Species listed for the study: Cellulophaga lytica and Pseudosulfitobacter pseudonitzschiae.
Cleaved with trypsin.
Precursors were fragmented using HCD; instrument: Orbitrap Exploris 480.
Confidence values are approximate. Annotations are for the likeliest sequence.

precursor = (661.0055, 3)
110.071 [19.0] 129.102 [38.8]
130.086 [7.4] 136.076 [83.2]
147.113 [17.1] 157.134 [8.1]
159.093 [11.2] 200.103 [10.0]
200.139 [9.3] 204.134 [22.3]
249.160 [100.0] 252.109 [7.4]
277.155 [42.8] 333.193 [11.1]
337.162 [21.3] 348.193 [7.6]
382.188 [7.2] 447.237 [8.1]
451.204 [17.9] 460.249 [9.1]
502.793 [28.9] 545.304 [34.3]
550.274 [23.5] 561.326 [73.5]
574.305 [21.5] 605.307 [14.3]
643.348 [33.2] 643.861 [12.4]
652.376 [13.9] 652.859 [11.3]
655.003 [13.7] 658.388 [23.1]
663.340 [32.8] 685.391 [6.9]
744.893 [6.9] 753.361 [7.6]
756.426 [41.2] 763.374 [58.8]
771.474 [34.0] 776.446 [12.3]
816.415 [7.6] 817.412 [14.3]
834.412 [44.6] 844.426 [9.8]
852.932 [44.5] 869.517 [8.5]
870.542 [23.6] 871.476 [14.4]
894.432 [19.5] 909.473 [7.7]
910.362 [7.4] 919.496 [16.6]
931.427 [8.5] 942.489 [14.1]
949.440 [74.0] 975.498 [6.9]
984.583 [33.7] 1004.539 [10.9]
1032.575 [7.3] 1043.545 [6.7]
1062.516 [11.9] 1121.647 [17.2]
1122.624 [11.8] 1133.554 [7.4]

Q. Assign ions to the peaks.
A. 147.113 y1, 333.193 y2, 447.237 y3, 605.307 y5, 763.374 y7, 382.188 y7(2+), 834.412 y8, 949.440 y9, 1062.516 y10, 1133.554 y11, 753.361 y14(2+), 817.412 y15(2+), 852.932 y16(2+), 909.473 y17(2+), 277.155 b2, 348.193 b3, 919.496 b8, 460.249 b8(2+), 1032.575 b9, 574.305 b10(2+), 129.102 y1-H2O, 130.086 y1-NH3, 931.427 y9-H2O, 844.426 y16-NH3(2+), 249.160 a2, 655.003 p-H2O(3+), 200.139 AK internal, 136.076 imm Y, 159.093 imm W

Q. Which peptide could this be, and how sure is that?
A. YLAKDKEAIDATGGTNWK
Est. probability: 99%
Apparently also in the isolation window: AQHNVLIGGNIGK, 2+, precursor 660.88. Ions: 200.103 b2, 204.134 y2, 337.162 b3, 451.204 b4, 545.304 y6, 550.274 b5, 658.388 y7, 771.474 y8, 776.446 b7, 870.542 y9, 984.583 y10, 1121.647 y11